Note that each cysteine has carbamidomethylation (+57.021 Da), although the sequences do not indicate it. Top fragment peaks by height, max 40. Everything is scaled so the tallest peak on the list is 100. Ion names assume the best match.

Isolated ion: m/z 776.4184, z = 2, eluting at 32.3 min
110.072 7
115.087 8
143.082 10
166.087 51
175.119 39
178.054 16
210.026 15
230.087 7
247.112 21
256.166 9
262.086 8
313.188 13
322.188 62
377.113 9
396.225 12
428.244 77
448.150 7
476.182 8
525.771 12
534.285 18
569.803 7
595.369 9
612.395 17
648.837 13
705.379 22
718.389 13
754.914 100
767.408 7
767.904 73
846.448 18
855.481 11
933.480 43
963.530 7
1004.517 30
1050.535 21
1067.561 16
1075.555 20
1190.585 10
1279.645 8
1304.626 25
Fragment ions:
- a1, 115.09
- b1, 143.08
- y1, 175.12
- b2, 256.17
- b3, 313.19
- b4-18, 396.23
- y7^2, 428.24
- y9-17^2, 525.77
- y9^2, 534.29
- y10^2, 569.80
- y5-17, 595.37
- y5, 612.40
- y12^2, 648.84
- y13^2, 705.38
- p-18^2, 767.41
- p-17^2, 767.90
- y7, 855.48
- y9-17, 1050.54
- y9, 1067.56
- y12-17, 1279.65
Peptide: [Carbamyl]-VIGTAPDNEPARLR
Certainty: very likely
Precursor mass error: +3.7 ppm
Share of listed intensity explained: 46%
Bond coverage: 8 of 13
Protein's organism: Candidatus Nitrospira
Precursor neutral mass: 1550.822 Da

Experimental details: Source species: Candidatus Nitrospira inopinata. Proteins were subjected to digestion with trypsin. Instrument: Q Exactive HF, HCD.